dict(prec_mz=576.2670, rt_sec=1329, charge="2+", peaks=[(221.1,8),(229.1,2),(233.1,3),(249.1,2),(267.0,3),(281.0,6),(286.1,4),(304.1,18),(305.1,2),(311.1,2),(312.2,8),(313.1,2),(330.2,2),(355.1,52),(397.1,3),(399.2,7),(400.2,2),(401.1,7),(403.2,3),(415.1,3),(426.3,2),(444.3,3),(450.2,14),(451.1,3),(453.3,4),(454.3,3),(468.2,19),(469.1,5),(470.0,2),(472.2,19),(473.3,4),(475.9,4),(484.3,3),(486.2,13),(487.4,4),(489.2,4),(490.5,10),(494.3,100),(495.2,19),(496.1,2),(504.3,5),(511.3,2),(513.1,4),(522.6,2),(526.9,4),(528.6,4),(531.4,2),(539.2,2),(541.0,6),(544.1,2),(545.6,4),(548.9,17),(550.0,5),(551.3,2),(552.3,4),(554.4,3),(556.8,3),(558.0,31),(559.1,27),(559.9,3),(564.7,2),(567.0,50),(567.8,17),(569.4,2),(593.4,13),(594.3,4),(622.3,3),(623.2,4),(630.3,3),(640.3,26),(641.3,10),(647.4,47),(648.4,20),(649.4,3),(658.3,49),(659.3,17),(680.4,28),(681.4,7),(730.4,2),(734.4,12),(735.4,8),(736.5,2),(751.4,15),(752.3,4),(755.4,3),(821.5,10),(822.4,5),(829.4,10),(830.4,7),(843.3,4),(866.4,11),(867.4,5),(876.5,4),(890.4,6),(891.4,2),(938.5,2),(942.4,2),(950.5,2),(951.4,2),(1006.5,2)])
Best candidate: GDLDASVPSM[+31.9898]K
Conf.: 85%
Other possibilities: something else (confidence 15%)
Matched intensity: 45% | Bonds covered: 7 of 10 | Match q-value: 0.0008 | From protein: Neuroblast differentiation-associated protein AHNAK (AHNAK, Q09666) | Taxon: Homo sapiens | Observed mass: 1150.519 Da | Order not shown by the fragments: G1-D2, S9-K11
Ions assigned:
397.1: y3
494.3: y4
593.4: y5
680.4: y6
751.4: y7
866.4: y8
490.5: y9++
286.1: b3
401.1: b4
472.2: b5
658.3: b7
755.4: b8
734.4: y7-NH3
640.3: b7-H2O
444.3: a5
567.0: p-H2O++
473.3: b5 M+1
495.2: y4 M+1
594.3: y5 M+1
641.3: b7-H2O M+1
659.3: b7 M+1
681.4: y6 M+1
752.3: y7 M+1
867.4: y8 M+1

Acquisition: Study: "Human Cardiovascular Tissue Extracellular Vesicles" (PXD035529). The study characterises the proteome of tissue-entrapped extracellular vesicles from human cardiovascular tissues to understand their role in vascular and valvular calcification. Vesicles were isolated from carotid arteries (endarterectomy tissue) and aortic valves, both normal and diseased, by enzymatic digestion, serial ultracentrifugation and density-gradient separation. Experimental condition: organism: Homo sapiens; material: carotid artery tissue extracellular vesicles. The sample was digested using trypsin. Instrument used: Orbitrap Fusion Lumos. Fragmentation used: CID. Fragment m/z values are accurate only to about 0.5.